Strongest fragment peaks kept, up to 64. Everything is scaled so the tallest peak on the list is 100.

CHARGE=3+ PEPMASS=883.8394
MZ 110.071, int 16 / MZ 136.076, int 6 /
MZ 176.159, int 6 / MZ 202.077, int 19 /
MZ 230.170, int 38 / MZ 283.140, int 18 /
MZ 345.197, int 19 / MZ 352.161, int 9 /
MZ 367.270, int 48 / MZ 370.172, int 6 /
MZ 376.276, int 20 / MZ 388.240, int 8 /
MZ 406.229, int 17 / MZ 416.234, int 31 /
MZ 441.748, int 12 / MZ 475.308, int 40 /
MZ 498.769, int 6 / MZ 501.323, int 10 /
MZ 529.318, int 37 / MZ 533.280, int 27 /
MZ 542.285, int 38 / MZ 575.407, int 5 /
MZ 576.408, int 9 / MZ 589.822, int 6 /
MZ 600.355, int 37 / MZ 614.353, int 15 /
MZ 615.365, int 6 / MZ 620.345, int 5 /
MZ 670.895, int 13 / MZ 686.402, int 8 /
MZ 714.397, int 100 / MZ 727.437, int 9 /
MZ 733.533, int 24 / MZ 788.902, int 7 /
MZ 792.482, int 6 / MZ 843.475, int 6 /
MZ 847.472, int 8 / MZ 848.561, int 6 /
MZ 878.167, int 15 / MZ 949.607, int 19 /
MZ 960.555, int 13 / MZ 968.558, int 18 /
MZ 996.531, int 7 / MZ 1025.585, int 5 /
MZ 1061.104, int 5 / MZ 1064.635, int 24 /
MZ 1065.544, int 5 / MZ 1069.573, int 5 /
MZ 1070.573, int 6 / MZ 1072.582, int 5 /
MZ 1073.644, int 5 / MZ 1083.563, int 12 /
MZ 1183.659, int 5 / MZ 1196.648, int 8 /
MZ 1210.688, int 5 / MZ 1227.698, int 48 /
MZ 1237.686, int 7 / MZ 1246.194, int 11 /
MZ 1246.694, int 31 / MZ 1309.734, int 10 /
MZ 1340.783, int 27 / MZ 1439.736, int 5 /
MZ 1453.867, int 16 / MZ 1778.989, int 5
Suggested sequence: [TMT6plex]-DAIANPANSLLIYDTDK[TMT6plex]K[TMT6plex]
Certainty: 0.99
Molecular formula: C110[13C]12H200N25[15N]3O36 | Calculated mass: 2648.4994 Da | Error: -1.1 ppm | Explained intensity: 70% | Bonds covered: 15 of 17 | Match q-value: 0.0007 | Protein match: Uncharacterized protein (EU348_10450, A0A411DMN3)
Annotation:
  714.397 b5
  1227.698 y6
  367.270 y2^2
  475.308 y4^2
  230.170 intact tag
  529.318 b3
  600.355 b4
  416.234 b2
  1340.783 y7
  1064.635 y5
  733.533 y2
  376.276 y1
  345.197 b1
  949.607 y4
  968.558 y13^2
  283.140 int(ANP)
  1453.867 y8
  878.167 precursor-NH3^3
  614.353 y6^2
  670.895 y7^2
  1083.563 b9
  501.323 a3
  1309.734 b11
  727.437 y8^2
  388.240 a2
  686.402 a5
  1196.648 b10
  996.531 b8
  136.076 immonium Y
  370.172 int(PANS)
  848.561 y3
  1025.585 y14^2
  1061.104 y15^2
  1065.544 b9-H2O

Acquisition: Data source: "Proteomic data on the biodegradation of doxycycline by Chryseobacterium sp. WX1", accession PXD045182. organism=Chryseobacterium sp. P567. Recorded for this sample: strain: WX1; material: cells; time: 24 h; medium: doxycycline degradation medium. Protease used: trypsin. Instrument = Orbitrap Exploris 480; fragmentation = HCD.